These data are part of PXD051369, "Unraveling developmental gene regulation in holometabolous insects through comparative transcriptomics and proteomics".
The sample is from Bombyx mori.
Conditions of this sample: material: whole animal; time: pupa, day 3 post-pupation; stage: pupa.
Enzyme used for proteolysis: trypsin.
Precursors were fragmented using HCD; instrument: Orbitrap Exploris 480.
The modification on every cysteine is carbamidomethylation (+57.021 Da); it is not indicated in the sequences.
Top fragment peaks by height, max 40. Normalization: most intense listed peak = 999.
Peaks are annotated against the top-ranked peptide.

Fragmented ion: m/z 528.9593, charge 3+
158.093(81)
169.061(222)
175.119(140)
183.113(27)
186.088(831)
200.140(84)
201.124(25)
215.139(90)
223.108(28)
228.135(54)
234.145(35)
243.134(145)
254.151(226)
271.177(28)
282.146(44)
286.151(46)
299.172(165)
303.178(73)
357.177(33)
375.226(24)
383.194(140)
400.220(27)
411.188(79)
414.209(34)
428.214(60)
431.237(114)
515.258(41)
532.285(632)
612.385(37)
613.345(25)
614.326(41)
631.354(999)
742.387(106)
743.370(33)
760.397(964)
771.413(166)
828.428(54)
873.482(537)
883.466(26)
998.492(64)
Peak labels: nothing assigned
Interpretation: not identified
Precursor neutral mass: 1583.856 Da